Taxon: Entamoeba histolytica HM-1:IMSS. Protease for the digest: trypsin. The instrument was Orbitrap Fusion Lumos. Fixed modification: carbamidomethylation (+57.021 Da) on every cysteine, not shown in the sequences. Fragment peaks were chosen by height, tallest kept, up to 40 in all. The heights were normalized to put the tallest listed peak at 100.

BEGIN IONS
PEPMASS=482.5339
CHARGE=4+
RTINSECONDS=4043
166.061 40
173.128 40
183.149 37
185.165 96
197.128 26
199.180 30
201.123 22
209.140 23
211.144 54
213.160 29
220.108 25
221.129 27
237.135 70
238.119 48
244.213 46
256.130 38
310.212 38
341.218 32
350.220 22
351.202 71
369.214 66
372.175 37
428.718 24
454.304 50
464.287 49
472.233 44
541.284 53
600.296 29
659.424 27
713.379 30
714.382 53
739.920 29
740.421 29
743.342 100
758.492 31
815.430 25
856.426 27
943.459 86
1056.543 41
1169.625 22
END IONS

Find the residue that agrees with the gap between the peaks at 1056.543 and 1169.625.
Gap: 113.082 | Match: leucine or isoleucine (L/I) | Residue mass: 113.084

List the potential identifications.
VIVHPLVLLSISDHQTR, confident

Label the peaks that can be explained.
m/z 743.34: y6+
m/z 185.17: a2+
m/z 943.46: y8+
m/z 541.28: y4+
m/z 472.23: y8++
m/z 1056.54: y9+
m/z 310.21: int. PLV
m/z 372.18: y6++
m/z 758.49: b7+
m/z 740.42: y13++ isotope
m/z 213.16: b2+
m/z 739.92: y13++
m/z 856.43: y7+
m/z 659.42: b6+
m/z 428.72: y7++
m/z 1169.63: y10+
m/z 350.22: int. IVH